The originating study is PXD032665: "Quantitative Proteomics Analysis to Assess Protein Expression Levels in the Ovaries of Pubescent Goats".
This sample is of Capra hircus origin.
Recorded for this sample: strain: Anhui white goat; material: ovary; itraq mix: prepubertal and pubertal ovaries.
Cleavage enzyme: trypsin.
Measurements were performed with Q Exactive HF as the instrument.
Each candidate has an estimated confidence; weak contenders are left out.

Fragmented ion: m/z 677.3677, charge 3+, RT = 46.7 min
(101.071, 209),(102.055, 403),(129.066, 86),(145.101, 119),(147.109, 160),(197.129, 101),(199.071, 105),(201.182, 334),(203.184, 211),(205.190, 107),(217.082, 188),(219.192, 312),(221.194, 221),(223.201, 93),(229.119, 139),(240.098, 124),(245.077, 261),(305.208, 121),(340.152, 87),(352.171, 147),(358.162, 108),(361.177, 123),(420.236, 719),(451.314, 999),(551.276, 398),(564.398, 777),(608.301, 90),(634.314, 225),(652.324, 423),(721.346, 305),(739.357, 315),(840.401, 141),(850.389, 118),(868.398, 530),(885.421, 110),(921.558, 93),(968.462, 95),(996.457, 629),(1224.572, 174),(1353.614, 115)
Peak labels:
y1 +K(itraq8) 451.314
y2 +L 564.398
y5 +DEI 921.558
b1 +(itraq8)-D 420.236
b2 +M 551.276
b3 +T 652.324
b4 +S 739.357
b5 +E 868.398
b6 +Q 996.457
b8 +LD 1224.572
b9 +E 1353.614
b3-18 634.314
b4-18 721.346
b5-18 850.389
a5 840.401
a6 968.462
internal-SE-18 199.071
internal-SE 217.082
internal-LD 229.119
internal-DE 245.077
internal-LDE 358.162
Imm-Q 101.071
Imm-E 102.055
Candidates, best first:
1. (itraq8)-DMTSEQLDEILK(itraq8) [99%]
Modified residues: an iTRAQ 8-plex tag on the N-terminus and an iTRAQ 8-plex tag on K12; Theoretical neutral mass: 2029.0863 Da; Explained intensity: 75%; Neutral mass: 2029.081 Da; Residues the ladder does not order: none